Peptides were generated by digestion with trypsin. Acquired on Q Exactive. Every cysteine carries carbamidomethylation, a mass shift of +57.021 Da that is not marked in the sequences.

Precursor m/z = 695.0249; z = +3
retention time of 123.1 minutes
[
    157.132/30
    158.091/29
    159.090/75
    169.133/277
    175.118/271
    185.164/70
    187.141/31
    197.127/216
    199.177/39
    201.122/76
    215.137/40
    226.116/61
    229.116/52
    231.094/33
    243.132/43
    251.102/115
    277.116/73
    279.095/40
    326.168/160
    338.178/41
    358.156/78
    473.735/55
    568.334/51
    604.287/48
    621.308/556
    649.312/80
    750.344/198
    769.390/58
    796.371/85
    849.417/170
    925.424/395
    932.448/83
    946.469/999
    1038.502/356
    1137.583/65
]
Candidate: KLEDYFELVPVEPWYR
Match probability: 99%
Monoisotopic mass: 2082.0462 Da; Mass error: +3.2 ppm; Explained intensity: 91%; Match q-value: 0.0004; Precursor neutral mass: 2082.053 Da; Residues whose order the peaks leave open: K1-Y5, P13-W14
Ions assigned: y1 +R (175.118), y2 +Y (338.178), y4 +PW (621.308), y5 +E (750.344), y6 +V (849.417), y7 +P (946.469), y7 2+ (473.735), b5 (649.312), b6 +F (796.371), b7 +E (925.424), b8 +L (1038.502), b9 +V (1137.583), y1-NH3 (158.091), y4-NH3 (604.287), internal VP-CO (169.133), internal VP (197.127), internal VE-CO (201.122), internal LE-CO (215.137), internal VE (229.116), internal LE (243.132), internal DY-CO (251.102), internal FE (277.116), internal DY (279.095), internal PVE (326.168), internal LED (358.156), Imm-W (159.090)